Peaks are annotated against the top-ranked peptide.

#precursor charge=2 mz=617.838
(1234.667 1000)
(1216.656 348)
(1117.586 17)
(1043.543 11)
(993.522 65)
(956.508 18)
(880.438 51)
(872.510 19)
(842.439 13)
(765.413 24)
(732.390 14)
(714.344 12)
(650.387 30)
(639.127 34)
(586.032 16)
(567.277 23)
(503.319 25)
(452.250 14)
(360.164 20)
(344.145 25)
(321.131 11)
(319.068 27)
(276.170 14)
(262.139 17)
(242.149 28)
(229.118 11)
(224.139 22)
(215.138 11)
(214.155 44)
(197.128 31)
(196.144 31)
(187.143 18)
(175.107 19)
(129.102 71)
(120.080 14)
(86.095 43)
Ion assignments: 175.107 [y2 +GV], 262.139 [y3 +S], 503.319 [y5 +KI], 650.387 [y6 +F], 765.413 [y7 +D], 880.438 [y8 +D], 993.522 [y9 +L], 242.149 [b2 +QL], 1117.586 [b10], 224.139 [b2-H2O], 452.250 [b4-H2O], 567.277 [b5-H2O], 714.344 [b6-H2O], 842.439 [b7-H2O], 956.508 [b8-NH3], 1043.543 [b9-NH3], 214.155 [a2], 1234.667 [prec], 344.145 [int(LDD)], 86.095 [imm. L/I], 120.080 [imm. F]
Peptide call: QLLDDFKISGV
Match probability: 99%
Mods: none; Elemental formula: C56H91N13O18; Share of listed intensity explained: 69%; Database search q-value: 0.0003; Protein: SRSF protein kinase 1 (SRPK1, Q96SB4); Position in protein: 146-156; Observed mass: 1233.661 Da; Residues the ladder does not order: Q1-L2, K7-I8

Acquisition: Organism: Homo sapiens. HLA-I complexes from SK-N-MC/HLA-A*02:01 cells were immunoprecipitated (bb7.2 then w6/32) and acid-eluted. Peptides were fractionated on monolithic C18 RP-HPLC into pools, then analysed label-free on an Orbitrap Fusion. The sample: run type: fraction series; strain: SK-N-MC expressing HLA-A*02:01; material: cells; health: Ewing sarcoma; treatment: untreated; extract: HLA class I peptides (bb7.2 immunoprecipitation); fraction: 10. No digest: the peptides were measured without adding a protease. Acquisition instrument: Orbitrap Fusion.